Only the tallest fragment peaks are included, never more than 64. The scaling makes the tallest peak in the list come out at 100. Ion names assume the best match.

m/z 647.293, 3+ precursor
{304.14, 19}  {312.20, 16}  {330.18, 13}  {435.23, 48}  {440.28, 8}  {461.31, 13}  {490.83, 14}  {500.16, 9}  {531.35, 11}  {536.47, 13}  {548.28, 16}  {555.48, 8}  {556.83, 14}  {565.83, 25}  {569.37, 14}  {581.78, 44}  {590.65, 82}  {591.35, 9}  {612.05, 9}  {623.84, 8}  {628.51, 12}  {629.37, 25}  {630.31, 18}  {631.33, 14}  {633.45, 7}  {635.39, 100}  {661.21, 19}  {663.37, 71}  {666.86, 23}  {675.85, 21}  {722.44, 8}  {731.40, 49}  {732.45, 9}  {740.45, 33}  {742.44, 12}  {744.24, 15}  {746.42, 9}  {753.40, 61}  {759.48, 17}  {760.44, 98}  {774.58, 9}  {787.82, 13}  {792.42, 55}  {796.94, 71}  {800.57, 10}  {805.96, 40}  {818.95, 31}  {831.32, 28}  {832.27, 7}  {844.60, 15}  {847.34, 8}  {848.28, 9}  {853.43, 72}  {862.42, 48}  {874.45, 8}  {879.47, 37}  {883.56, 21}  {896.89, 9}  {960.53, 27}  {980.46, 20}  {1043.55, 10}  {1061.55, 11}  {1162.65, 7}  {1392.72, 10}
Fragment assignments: b7+ (760.44), y10++ (590.65), y5+ (663.37), b14++ (753.40), y6+ (792.42), y3+ (435.23), y15++ (862.42), y14++ (805.96), y7+ (879.47), y13++ (740.45), b15++ (818.95), b8+ (831.32), b9+ (960.53), b11-H2O++ (565.83), y12-H2O++ (666.86), b16++ (883.56), y12++ (675.85), y8+ (980.46), y2+ (304.14), b6+ (661.21), y4+ (548.28), b3-H2O+ (312.20), y8++ (490.83), b3+ (330.18), b4+ (461.31), b7-H2O+ (742.44), b10++ or y4-NH3+ (531.35), b10+ (1061.55), b13+ (1392.72), b10-H2O+ (1043.55), y7++ (440.28), y9++ (555.48), b16-H2O++ (874.45), b8+ 13C (832.27), y10-H2O+ (1162.65), a6+ (633.45)
Leading candidate: DTLMEAVAETSEDLMER
Probability correct: 99%
Modifications: none | Matched intensity: 61% | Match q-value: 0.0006 | Protein: Elongation factor G (SAMN02745229_02341, A0A1M5ZJ88) | Residues: 208-224 | Species: Butyrivibrio fibrisolvens | Observed mass: 1938.857 Da

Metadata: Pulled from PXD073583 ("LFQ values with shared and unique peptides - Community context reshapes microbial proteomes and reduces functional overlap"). Proteolysis: trypsin. The spectra were recorded with CID fragmentation. Low-resolution MS/MS; allow 0.5 m/z on fragment masses.